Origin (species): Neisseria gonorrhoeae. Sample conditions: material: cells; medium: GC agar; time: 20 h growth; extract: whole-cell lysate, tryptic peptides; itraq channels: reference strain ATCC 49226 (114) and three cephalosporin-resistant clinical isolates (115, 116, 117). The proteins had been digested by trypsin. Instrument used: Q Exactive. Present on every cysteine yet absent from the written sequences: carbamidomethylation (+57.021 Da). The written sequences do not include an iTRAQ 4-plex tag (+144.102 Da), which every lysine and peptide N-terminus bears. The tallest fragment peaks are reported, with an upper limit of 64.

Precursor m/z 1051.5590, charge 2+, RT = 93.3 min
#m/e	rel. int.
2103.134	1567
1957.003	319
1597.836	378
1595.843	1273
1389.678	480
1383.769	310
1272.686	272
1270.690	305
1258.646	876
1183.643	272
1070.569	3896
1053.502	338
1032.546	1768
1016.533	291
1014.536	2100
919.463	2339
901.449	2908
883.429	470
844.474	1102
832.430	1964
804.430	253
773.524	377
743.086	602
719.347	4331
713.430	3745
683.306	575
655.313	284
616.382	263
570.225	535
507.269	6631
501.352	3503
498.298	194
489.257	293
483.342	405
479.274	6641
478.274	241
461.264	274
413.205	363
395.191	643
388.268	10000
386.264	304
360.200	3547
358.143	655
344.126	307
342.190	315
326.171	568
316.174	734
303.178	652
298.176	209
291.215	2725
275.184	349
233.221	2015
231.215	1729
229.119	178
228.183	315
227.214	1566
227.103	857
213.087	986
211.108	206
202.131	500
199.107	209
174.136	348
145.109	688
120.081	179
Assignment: GTGFPDLSLPEMPDLPK
Match confidence: near certain, 99%
Mods: only the fixed ones
Chemical formula: C90[13C]6H152N20[15N]2O28S
Calculated mass: 2101.1009 Da
Share of listed intensity explained: 84%
Cleavages seen: 14 of 16
Neutral mass: 2101.103 Da
What each peak is: 291.215 -> y1; 388.268 -> y2; 501.352 -> y3; 616.382 -> y4; 713.430 -> y5; 844.474 -> y6; 1070.569 -> y8; 1183.643 -> y9; 1270.690 -> y10; 1383.769 -> y11; 1595.843 -> y13; 202.131 -> b1; 303.178 -> b2; 360.200 -> b3; 507.269 -> b4; 719.347 -> b6; 832.430 -> b7; 919.463 -> b8; 1032.546 -> b9; 1258.646 -> b11; 1389.678 -> b12; 483.342 -> y3-H2O; 342.190 -> b3-H2O; 489.257 -> b4-H2O; 901.449 -> b8-H2O; 1014.536 -> b9-H2O; 174.136 -> a1; 275.184 -> a2; 479.274 -> a4; 199.107 -> internal PE-CO; 213.087 -> internal PD; 227.103 -> internal PE; 229.119 -> internal DL; 298.176 -> internal SLP; 326.171 -> internal PDL; 344.126 -> internal MPD; 358.143 -> internal PEM; 413.205 -> internal PDLS; 570.225 -> internal PEMPD; 683.306 -> internal PEMPDL; 120.081 -> imm F; 145.109 -> whole tag